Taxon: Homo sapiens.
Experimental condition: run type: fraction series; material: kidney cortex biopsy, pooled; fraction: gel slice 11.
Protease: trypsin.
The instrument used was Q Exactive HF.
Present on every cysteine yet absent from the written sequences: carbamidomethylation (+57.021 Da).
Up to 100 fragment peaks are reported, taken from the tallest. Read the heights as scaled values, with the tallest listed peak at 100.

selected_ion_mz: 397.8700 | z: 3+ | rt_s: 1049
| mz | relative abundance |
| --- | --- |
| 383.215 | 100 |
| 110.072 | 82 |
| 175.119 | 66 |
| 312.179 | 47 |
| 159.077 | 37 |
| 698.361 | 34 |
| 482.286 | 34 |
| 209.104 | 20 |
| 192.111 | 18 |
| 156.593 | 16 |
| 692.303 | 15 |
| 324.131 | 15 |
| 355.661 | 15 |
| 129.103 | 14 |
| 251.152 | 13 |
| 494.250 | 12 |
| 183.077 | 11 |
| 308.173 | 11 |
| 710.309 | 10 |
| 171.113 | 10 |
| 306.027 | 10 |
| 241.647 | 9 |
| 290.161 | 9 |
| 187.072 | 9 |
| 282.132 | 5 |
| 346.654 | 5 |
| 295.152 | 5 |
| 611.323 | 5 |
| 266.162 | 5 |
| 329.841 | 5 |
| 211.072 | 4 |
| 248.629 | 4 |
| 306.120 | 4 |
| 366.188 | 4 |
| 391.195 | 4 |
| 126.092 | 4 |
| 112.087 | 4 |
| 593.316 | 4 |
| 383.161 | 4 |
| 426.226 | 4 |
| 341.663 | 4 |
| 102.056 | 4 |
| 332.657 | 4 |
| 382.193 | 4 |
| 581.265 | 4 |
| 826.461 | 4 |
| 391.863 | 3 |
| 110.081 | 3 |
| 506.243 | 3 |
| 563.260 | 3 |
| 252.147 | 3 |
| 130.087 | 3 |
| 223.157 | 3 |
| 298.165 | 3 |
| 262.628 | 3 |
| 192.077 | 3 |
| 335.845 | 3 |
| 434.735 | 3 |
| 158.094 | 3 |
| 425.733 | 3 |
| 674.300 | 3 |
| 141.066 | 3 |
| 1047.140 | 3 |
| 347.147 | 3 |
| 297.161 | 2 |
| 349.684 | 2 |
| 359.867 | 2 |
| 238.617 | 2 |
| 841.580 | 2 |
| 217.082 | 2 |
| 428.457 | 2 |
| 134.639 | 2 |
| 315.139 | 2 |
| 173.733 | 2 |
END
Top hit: DAHK(ac)SEVAHR (0.85)
Chemical formula: C49H78N18O17 | Precursor error: +7.5 ppm | Explained intensity: 81% | Protein: Albumin (ALB, P02768) | Residues: 25-34 | Taxon: Homo sapiens
Ions assigned: {"175.12": "y(1)", "312.18": "y(2)", "156.59": "y(2)^2", "383.22": "y(3)", "192.11": "y(3)^2", "482.29": "y(4)", "241.65": "y(4)^2", "611.32": "y(5)", "698.36": "y(6)", "349.68": "y(6)^2", "434.74": "y(7)^2", "290.16": "y(7)^3", "335.85": "y(8)^3", "187.07": "b(2)", "324.13": "b(3)", "581.27": "b(5)", "710.31": "b(6)", "355.66": "b(6)^2", "158.09": "y(1)-NH3", "295.15": "y(2)-NH3", "366.19": "y(3)-NH3", "593.32": "y(5)-H2O", "297.16": "y(5)-H2O^2", "425.73": "y(7)-H2O^2", "426.23": "y(7)-NH3^2", "306.12": "b(3)-H2O", "238.62": "b(4)-H2O^2", "563.26": "b(5)-H2O", "282.13": "b(5)-H2O^2", "692.30": "b(6)-H2O", "346.65": "b(6)-H2O^2", "347.15": "b(6)-NH3^2", "159.08": "a(2)", "391.86": "parent-H2O^3", "171.11": "int(VA)", "209.10": "int(AH)", "217.08": "int(SE)", "308.17": "int(HK(ac))", "102.06": "imm(E)", "110.07": "imm(H)", "112.09": "imm(R-NH3)", "126.09": "imm(K(ac)-NH3)"}